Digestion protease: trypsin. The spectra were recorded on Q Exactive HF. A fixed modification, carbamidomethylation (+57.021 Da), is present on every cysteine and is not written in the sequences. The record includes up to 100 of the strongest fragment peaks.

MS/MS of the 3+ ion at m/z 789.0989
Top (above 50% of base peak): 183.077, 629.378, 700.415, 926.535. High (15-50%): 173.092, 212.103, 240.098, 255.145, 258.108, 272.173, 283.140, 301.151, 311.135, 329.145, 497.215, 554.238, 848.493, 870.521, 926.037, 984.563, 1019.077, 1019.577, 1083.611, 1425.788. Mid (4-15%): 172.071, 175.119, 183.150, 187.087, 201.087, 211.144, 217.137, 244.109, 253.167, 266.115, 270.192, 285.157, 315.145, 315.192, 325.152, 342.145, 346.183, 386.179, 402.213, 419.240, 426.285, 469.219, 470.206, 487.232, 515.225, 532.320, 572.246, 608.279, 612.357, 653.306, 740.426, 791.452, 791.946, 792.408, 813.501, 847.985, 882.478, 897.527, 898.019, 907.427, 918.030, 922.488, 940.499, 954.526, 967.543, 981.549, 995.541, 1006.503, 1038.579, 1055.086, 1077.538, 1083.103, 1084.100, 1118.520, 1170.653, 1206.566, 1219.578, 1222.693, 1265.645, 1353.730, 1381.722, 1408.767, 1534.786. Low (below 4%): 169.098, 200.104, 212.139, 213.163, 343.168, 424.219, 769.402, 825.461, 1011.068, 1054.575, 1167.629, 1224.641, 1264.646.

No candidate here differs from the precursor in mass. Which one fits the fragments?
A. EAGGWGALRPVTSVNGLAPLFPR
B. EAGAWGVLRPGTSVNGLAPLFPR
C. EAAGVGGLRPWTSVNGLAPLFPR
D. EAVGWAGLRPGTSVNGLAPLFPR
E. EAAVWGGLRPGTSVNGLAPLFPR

B fits best.

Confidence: 99%
Annotated peaks: 175.119 is y1, 272.173 is y2, 419.240 is y3, 532.320 is y4, 629.378 is y5, 315.192 is y5++, 700.415 is y6, 813.501 is y7, 870.521 is y8, 984.563 is y9, 1170.653 is y11, 1425.788 is y14, 791.452 is y15++, 847.985 is y16++, 897.527 is y17++, 926.037 is y18++, 1019.077 is y19++, 1083.103 is y21++, 201.087 is b2, 258.108 is b3, 329.145 is b4, 515.225 is b5, 572.246 is b6, 940.499 is b9, 1381.722 is b14, 255.145 is y2-NH3, 402.213 is y3-NH3, 612.357 is y5-NH3, 967.543 is y9-NH3, 1408.767 is y14-NH3, 183.077 is b2-H2O, 240.098 is b3-H2O, 311.135 is b4-H2O, 497.215 is b5-H2O, 554.238 is b6-H2O, 653.306 is b7-H2O, 922.488 is b9-H2O, 1077.538 is b11-NH3, 1264.646 is b13-H2O, 1534.786 is b16-H2O, 173.092 is a2, 301.151 is a4, 487.232 is a5, 1353.730 is a14, 169.098 is int AP, 172.071 is int NG, 183.150 is int PL-CO, 200.104 is int AGA, 211.144 is int PL, 244.109 is int WG, 270.192 is int LR, 285.157 is int NGL, 315.145 is int GAW, 386.179 is int AGAW, 426.285 is int GVLR, 848.493 is y16++ M+1, 926.535 is y18++ M+1, 1019.577 is y19++ M+1